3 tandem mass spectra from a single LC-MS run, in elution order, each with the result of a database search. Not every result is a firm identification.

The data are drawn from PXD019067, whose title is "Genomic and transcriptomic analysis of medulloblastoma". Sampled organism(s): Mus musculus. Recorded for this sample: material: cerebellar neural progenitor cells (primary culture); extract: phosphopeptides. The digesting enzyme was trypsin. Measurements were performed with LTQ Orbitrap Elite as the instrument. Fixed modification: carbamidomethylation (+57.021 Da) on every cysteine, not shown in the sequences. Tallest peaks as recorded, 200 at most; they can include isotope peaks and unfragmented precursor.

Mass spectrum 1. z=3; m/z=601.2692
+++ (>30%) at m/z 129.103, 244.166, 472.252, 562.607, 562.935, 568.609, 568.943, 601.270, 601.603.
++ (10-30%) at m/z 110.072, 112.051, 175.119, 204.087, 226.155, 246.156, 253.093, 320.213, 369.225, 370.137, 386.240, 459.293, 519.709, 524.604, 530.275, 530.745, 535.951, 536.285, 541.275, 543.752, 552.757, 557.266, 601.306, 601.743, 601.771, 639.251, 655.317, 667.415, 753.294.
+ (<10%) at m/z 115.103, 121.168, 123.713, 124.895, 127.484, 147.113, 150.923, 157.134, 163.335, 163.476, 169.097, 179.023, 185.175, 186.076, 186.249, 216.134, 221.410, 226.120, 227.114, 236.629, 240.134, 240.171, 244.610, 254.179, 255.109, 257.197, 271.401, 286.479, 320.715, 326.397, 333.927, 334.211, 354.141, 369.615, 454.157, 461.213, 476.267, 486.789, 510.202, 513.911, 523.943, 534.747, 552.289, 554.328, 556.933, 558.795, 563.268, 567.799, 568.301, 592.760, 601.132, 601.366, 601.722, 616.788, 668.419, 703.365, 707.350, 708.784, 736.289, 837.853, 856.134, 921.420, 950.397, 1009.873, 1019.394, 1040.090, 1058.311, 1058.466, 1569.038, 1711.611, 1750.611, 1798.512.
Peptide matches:
#1 KKEPAISS[Phospho]QNS[Phospho]PEAR: 55%
#2 KKEPAIS[Phospho]SQNS[Phospho]PEAR: 40%
Source protein: Transcription elongation factor A protein 1 (Tcea1, P10711)
Position in protein: 90-104
Species: Mus musculus
Marked peaks, taking the likeliest candidate: b2(2+) (129.103), y1 (175.119), y4(2+) (236.629), b2-NH3 (240.171), y2 (246.156), b2 (257.197), b6(2+) (334.211), b3 (386.240), y4 (472.252), b9-H3PO4(2+) (476.267), y5-H3PO4 (541.275), b5 (554.328), p-H3PO4(3+) (568.609), p-H3PO4(3+) isotope (568.943), p(3+) (601.270), p(3+) isotope (601.603), b11-H3PO4(2+) (616.788), y5 (639.251), y6-H3PO4 (655.317), b6 (667.415), b6 isotope (668.419), y12(2+) (708.784), y6 (753.294)

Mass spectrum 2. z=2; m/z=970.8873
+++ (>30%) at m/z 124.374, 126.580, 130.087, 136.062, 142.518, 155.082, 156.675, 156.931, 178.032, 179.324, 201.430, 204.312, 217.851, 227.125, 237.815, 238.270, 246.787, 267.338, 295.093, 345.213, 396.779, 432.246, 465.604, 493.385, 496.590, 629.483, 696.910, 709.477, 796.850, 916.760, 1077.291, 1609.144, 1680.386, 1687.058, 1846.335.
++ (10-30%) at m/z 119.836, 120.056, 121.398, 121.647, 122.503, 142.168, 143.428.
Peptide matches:
#1 YSPGYCSSDS[Phospho]PLDSPTK: 40%
#2 YSPGYCSS[Phospho]DSPLDSPTK: 10%
#3 YSPGYCS[Phospho]SDSPLDSPTK: 10%
Marked peaks, taking the likeliest candidate: y1-NH3 (130.087), y3 (345.213), y4 (432.246), y15-H3PO4(2+) (796.850)

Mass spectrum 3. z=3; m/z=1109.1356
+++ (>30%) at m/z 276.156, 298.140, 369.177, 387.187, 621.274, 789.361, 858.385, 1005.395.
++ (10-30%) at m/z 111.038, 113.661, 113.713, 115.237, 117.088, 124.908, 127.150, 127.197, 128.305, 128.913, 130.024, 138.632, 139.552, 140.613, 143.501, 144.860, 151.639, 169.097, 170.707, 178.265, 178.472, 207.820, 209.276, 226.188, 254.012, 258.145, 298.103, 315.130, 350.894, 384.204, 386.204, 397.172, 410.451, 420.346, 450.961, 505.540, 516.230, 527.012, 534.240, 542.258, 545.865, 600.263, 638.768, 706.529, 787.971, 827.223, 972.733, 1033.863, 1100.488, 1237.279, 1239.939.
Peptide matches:
#1 QADVADQQTTELPAENGETENQS[Phospho]PASEEEK: 90%
Modifications: phosphorylation on S23
Elemental formula: C130H206N37O63P
Error: +1.8 ppm
Explained intensity: 35%
Backbone bonds with an ion: 6 of 29
Source protein: Non-histone chromosomal protein HMG-14 (Hmgn1, P18608)
Position in protein: 62-91
Species: Mus musculus
Marked peaks: y2-H2O (258.145), y2 (276.156), b3-NH3 (298.103), int(PAE) (298.140), b3 (315.130), y3-H2O (387.187), b4-NH3 (397.172), y4-H2O (516.230), y4 (534.240), b6 (600.263), y5 (621.274), y7 (789.361), y8-H3PO4 (858.385), y10-H3PO4 (1100.488)